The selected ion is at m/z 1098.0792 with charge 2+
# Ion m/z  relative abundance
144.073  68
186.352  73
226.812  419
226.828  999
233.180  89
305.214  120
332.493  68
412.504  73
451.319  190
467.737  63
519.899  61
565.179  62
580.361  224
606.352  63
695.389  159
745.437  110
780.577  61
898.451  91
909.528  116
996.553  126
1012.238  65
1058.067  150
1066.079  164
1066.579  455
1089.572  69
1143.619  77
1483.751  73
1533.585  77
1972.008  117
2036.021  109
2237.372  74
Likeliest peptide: [TMTpro]-SNQM[Oxidation]TGLFSTIDEK[TMTpro]
Certainty: strong, 90%
Next best: none found
PTMs: a TMTpro tag on the N-terminus, oxidation on M4 and a TMTpro tag on K14 | Chemical formula: C82[13C]14H157N19[15N]4O32S | Monoisotopic mass: 2194.1437 Da | Error: +0.1 ppm | Explained intensity: 30% | Bonds covered: 6 of 13 | Neutral mass: 2194.144 Da | Residues whose order the peaks leave open: S1-L7, T10-I11
Peak assignments: y1 +K[TMTpro] 451.319; y2 +E 580.361; y3 +D 695.389; y5 +TI 909.528; y6 +S 996.553; y7 +F 1143.619; b11-NH3 1483.751; a3 606.352; p-CH4SO 2+ 1066.079; p-NH3 2+ 1089.572; whole tag 305.214

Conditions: The enzyme used for digestion was trypsin. The spectra were recorded on Orbitrap Fusion Lumos.